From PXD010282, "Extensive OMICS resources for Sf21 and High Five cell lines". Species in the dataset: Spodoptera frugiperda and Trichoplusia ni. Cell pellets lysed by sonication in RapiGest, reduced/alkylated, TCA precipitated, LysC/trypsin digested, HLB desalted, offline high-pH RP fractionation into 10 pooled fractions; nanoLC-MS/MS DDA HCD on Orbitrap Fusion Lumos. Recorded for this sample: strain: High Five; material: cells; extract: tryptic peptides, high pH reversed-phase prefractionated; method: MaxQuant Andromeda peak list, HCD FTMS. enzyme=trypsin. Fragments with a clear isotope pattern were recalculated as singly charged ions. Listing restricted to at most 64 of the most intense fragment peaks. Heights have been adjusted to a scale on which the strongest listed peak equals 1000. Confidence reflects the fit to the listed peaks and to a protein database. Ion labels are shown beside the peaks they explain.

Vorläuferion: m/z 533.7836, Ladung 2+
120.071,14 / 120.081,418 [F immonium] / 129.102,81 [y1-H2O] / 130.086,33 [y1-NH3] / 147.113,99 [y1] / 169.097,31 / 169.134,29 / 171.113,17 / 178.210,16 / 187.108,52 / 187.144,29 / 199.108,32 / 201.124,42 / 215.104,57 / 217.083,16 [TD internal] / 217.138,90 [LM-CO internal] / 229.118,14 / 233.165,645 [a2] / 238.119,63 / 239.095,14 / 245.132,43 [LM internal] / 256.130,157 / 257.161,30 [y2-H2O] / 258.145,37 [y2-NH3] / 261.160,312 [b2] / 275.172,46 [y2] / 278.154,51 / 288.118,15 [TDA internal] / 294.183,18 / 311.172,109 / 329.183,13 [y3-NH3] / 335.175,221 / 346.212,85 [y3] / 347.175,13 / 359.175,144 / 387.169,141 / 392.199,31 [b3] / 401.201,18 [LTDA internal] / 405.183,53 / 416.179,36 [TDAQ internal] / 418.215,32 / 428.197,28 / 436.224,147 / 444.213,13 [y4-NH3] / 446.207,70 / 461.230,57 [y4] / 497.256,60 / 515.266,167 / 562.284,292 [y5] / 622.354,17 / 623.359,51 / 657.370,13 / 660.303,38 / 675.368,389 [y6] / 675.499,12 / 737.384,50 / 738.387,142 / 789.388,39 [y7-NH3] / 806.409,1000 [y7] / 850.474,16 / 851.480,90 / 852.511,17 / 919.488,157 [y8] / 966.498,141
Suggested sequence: FLMLTDAQK, very strong
Mods: none
Elemental formula: C48H79N11O14S
Matched intensity: 62%
Taxon: Trichoplusia ni
Precursor neutral mass: 1065.553 Da